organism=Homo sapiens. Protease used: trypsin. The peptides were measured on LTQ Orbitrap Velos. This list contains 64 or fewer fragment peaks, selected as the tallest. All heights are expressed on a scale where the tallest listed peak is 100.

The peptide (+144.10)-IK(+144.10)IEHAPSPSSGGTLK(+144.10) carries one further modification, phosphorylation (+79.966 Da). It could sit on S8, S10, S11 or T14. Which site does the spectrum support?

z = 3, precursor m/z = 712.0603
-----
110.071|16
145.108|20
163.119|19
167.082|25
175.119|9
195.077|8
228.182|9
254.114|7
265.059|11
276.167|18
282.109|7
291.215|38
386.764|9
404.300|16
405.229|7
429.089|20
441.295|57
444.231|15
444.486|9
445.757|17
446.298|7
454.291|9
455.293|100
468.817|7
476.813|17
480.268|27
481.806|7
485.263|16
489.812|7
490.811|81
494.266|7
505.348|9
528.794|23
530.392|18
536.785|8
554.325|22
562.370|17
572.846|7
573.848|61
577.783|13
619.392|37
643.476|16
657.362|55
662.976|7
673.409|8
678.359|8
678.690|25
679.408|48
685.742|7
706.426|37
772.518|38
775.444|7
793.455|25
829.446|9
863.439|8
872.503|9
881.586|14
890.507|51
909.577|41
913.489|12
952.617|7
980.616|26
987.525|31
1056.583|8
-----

Looking at y8^2+ at 445.757, y7 at 793.455 and y8 at 890.507, the match is with S8, not with S10. The ions y6 at 706.426, y7 at 793.455 and y8 at 890.507 fit S8 and not S11. A modification at S8 accounts for y5 at 619.392, y6 at 706.426 and y8 at 890.507, whereas one at T14 does not. Position of the modification: S8. Written out: (+144.10)-IK(+144.10)IEHAPS(+79.97)PSSGGTLK(+144.10).

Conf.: almost certain
Ions assigned: 110.071 is imm. H, 145.108 is whole tag, 265.059 is internal-PS(+79.97), 291.215 is y1, 386.764 is b4^2+, 404.300 is y2, 445.757 is y8^2+, 455.293 is b5^2+, 480.268 is y9-98^2+, 481.806 is b6-18^2+, 490.811 is b6^2+, 505.348 is y3, 528.794 is y10-98^2+, 530.392 is b2, 562.370 is y4, 573.848 is b8-98^2+, 577.783 is y10^2+, 619.392 is y5, 643.476 is b3, 679.408 is precursor-98^3+, 706.426 is y6, 772.518 is b4, 775.444 is y7-18, 793.455 is y7, 872.503 is y8-18, 881.586 is a5, 890.507 is y8, 909.577 is b5, 952.617 is a6, 980.616 is b6, 1056.583 is y10-98